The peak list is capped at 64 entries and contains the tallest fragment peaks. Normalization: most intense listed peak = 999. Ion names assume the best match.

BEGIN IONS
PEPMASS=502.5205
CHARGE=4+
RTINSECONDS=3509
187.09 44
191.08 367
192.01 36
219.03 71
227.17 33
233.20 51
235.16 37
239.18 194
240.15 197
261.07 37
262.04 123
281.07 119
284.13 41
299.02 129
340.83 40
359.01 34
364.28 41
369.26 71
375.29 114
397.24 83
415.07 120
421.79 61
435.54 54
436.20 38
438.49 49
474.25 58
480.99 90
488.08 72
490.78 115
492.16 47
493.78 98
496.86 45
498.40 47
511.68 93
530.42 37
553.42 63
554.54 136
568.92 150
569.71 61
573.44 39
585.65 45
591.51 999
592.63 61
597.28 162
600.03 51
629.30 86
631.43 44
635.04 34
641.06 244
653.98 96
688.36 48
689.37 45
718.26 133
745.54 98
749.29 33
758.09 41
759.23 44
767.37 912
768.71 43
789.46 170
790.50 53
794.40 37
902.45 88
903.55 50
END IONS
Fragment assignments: y2+ +DK (262.04), y3+ +L (375.29), y4+ +V (474.25), y5+ +V (573.44), y6+ +D (688.36), y7+ +T (789.46), y8+ +I (902.45), y10++ +PH (568.92), y12++ +GL (653.98), y15+++ +KPE (554.54), y16+++ +Q (597.28), b2+ +SM (219.03), b10++ (553.42), a2+ (191.08), y13++ or b13++ (718.26), b14++ or y14++ (767.37), y7+ 13C (790.50), y8+ 13C (903.55)
Assignment: SMQKPEGLPHITDVVLDK [high]
Modified residues: none | Calculated monoisotopic mass: 2006.0507 Da | Intensity explained: 41% | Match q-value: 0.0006 | Protein's organism: Mus musculus | Observed mass: 2006.053 Da

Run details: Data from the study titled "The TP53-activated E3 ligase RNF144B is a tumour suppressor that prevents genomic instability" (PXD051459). Species: Mus musculus. Recorded for this sample: material: oncogene-expressing (E1A, HRas G12V) mouse embryonic fibroblasts; genotype: Rnf144b knockdown (shRNA); medium: DMEM with 10% FBS. The peptides come from proteins digested with trypsin. The fragmentation method was HCD, and the measurements were made on Orbitrap Eclipse. Fragment m/z values are accurate only to about 0.5.